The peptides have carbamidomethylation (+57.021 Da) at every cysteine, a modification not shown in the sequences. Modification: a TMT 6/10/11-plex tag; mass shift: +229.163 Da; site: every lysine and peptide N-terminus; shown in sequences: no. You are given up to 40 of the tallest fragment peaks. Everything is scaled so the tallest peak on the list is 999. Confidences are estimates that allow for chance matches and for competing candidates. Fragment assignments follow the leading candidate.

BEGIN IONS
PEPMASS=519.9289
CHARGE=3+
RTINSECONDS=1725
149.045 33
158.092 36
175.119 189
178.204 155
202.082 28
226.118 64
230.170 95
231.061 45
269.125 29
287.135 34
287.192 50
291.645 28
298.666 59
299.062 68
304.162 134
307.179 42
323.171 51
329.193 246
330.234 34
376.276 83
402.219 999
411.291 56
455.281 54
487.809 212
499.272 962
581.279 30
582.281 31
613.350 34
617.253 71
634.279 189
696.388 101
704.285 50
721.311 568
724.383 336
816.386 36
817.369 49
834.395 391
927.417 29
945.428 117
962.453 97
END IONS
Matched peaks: 158.092 (y1-NH3), 175.119 (y1), 202.082 (int SN), 226.118 (int PQ), 230.170 (whole tag), 287.135 (y2-NH3), 287.192 (b1), 304.162 (y2), 323.171 (int PPQ), 402.219 (b2), 499.272 (b3), 617.253 (y5-NH3), 634.279 (y5), 696.388 (a5), 704.285 (y6-NH3), 721.311 (y6), 724.383 (b5), 816.386 (y7-H2O), 817.369 (y7-NH3), 834.395 (y7), 945.428 (y8-NH3), 962.453 (y8)
Ranking:
- GDPPQLSNSEER: near certain
Formula: C61[13C]4H105N18[15N]O25
Monoisotopic mass: 1556.7634 Da
Intensity explained: 79%
Bonds covered: 9 of 11
Protein: Dual specificity mitogen-activated protein kinase kinase 4 (Map2k4, P47809)
Taxon: Mus musculus
Precursor neutral mass: 1556.765 Da
Order not fixed by the main ion series: N8-E10

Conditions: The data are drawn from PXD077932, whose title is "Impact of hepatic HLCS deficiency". The sample was obtained from Mus musculus. Sample conditions: run type: fraction series; material: liver; genotype: Hlcs floxed; time: 24 h fasted; tmt mix: eGFP-injected control and iCre-injected Hlcs liver knockout; fraction: 3. Proteins were digested with trypsin. Measured on Orbitrap Fusion Lumos (HCD).